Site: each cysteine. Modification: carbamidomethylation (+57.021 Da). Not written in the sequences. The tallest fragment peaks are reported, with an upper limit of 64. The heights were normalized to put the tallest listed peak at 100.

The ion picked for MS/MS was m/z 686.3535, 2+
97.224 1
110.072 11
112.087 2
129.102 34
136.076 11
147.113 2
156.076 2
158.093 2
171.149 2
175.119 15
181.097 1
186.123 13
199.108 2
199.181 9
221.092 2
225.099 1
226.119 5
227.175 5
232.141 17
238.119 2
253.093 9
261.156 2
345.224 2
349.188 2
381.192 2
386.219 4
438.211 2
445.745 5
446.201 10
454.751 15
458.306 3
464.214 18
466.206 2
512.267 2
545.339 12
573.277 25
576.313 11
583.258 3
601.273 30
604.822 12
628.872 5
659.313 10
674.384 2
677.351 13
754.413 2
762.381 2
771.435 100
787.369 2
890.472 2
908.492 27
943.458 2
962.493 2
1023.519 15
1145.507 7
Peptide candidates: {"YGKDHPESLLGR": 0.99}
PTMs: none
Formula: C60H94N18O19
Precursor mass error: -1.3 ppm
Explained intensity: 83%
Backbone bonds with an ion: 11 of 11
Source protein: Tetratricopeptide repeat protein (MXAN_5319, Q1D1K3)
Protein positions: 513-524
Organism: Myxococcus xanthus
Observed mass: 1370.692 Da
Labelled peaks: y1 = 175.119 | y2 = 232.141 | y3 = 345.224 | y4 = 458.306 | y5 = 545.339 | y6 = 674.384 | y7 = 771.435 | y7^2+ = 386.219 | y8 = 908.492 | y8^2+ = 454.751 | y9 = 1023.519 | y9^2+ = 512.267 | y10^2+ = 576.313 | y11^2+ = 604.822 | b2 = 221.092 | b3 = 349.188 | b4 = 464.214 | b5 = 601.273 | y1-17 = 158.093 | y7-17 = 754.413 | y8-18^2+ = 445.745 | b4-18 = 446.201 | b5-18 = 583.258 | a5 = 573.277 | precursor-18^2+ = 677.351 | internal GK = 186.123 | internal LL-28 = 199.181 | internal DH-28 = 225.099 | internal LL = 227.175 | internal DH = 253.093 | internal GKDH = 438.211 | imm(H) = 110.072 | imm(R-17) = 112.087 | imm(Y) = 136.076

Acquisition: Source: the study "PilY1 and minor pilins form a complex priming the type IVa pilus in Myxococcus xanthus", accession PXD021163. Sample origin: Myxococcus xanthus DK 1622. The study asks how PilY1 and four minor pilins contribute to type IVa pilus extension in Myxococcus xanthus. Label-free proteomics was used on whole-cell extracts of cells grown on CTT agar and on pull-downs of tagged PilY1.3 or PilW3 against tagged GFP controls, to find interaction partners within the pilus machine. Sample conditions: strain: DK1622 derivative. Enzyme: trypsin. Instrument of acquisition: Q Exactive.